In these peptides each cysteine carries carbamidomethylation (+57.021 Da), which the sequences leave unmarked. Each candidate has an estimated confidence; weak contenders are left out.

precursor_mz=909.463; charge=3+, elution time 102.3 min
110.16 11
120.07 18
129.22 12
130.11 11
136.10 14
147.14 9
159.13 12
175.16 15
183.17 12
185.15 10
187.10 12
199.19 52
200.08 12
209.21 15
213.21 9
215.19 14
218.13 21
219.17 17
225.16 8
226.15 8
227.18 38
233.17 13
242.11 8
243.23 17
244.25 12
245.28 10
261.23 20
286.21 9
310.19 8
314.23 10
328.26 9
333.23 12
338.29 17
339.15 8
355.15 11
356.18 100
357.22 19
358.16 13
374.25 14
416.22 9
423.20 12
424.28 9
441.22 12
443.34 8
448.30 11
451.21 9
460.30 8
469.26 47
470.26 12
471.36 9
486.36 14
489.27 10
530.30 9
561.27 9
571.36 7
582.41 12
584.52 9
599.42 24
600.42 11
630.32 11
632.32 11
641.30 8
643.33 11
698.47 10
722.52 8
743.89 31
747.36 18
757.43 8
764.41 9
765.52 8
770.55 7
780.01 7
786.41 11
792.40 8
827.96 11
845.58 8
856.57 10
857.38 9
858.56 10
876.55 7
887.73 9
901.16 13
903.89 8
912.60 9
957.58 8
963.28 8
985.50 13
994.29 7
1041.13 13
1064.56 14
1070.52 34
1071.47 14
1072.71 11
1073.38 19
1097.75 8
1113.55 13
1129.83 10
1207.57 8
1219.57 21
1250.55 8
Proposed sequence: (ac)-AIELLGTM(ox)QGGYNIHPLIDALDDAK
Estimated confidence: 85%
Alternatives: none of these [15%]
Modified residues: acetylation on the N-terminus and oxidation on M8 | Chemical formula: C120H192N30O40S | Backbone bonds with an ion: 16 of 24
Assignments: 110.16 is Imm-H | 136.10 is Imm-Y | 147.14 is y1 | 199.19 is a2 | 218.13 is y2 | 227.18 is b2 | 328.26 is a3 | 333.23 is y3 | 356.18 is b3 | 357.22 is b3 iso1 | 441.22 is a4 or y12+++ | 448.30 is y4 | 451.21 is b4-H2O | 469.26 is b4 | 470.26 is b4 iso1 | 561.27 is y5 | 571.36 is y16+++ | 582.41 is b5 | 632.32 is y6 | 747.36 is y7 | 827.96 is y15++ | 856.57 is y16++ | 994.29 is y18++ | 1070.52 is y10 | 1071.47 is y10 iso1 | 1129.83 is y21++ | 1207.57 is y11 | 1250.55 is y23++

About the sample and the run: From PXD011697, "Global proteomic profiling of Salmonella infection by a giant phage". The sample material stems from Salmonella phage SPN3US. Recorded for this sample: material: cells; medium: M9CA medium with glucose. Digestion enzyme: trypsin. The instrument in this experiment was Orbitrap Fusion Lumos. Expect fragment mass errors of up to 0.5 m/z.